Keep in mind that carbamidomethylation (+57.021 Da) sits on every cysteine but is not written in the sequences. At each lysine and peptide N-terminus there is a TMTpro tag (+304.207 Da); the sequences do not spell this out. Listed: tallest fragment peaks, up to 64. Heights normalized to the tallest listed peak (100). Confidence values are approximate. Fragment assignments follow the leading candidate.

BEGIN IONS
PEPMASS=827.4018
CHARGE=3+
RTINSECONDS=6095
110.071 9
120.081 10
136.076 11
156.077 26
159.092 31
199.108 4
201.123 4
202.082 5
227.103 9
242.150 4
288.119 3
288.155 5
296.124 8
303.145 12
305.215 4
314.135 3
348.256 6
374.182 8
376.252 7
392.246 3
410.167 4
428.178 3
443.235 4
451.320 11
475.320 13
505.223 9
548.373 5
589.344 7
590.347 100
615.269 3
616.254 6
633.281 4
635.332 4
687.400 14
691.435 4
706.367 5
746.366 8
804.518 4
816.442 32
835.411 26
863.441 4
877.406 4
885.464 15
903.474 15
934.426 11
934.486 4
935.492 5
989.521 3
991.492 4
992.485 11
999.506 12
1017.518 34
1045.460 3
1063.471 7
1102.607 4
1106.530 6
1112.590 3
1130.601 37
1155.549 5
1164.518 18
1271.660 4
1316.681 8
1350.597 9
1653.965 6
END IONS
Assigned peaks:
- y1 +H, 156.077
- y2 +F, 303.145
- y3 +A, 374.182
- y4 +M, 505.223
- y5 +Q, 633.281
- y6 +L, 746.366
- y7 +M, 877.406
- y8 +G, 934.426
- y9 +E, 1063.471
- y10 +T, 1164.518
- y11 +W, 1350.597
- b1 +A, 376.252
- b2 +V, 475.320
- b3 +D, 590.347
- b4 +P, 687.400
- b5 +E, 816.442
- b6 +S, 903.474
- b7 +N, 1017.518
- b8 +L, 1130.601
- b9 +W, 1316.681
- y5-NH3, 616.254
- y9-H2O, 1045.460
- b6-H2O, 885.464
- b7-H2O, 999.506
- b8-H2O, 1112.590
- a1, 348.256
- a7, 989.521
- a8, 1102.607
- internal PE-CO, 199.108
- internal SN, 202.082
- internal PE, 227.103
- internal LQ, 242.150
- internal TEG, 288.119
- internal PES-H2O, 296.124
- internal PES, 314.135
- internal PESN, 428.178
- H immonium, 110.071
- F immonium, 120.081
- W immonium, 159.092
- tag ion, 305.215
Candidate sequences:
  AVDPESNLWTEGMLQMAFH	0.99
Mods: only the fixed ones; Monoisotopic mass: 2479.1837 Da; Precursor error: -0.0 ppm; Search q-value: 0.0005; Observed mass: 2479.184 Da; Residues whose order the peaks leave open: none

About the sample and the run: The sample analysed here came from Rattus norvegicus. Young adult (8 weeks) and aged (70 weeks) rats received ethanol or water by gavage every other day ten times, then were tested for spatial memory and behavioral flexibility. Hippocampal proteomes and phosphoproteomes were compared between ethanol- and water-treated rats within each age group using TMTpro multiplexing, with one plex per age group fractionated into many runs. Experimental condition: material: hippocampus; time: aged (70 weeks old at start); tmt mix: ethanol gavage and water gavage rats; fraction: 1. Peptides were produced with trypsin as the protease. Instrument = Q Exactive HF.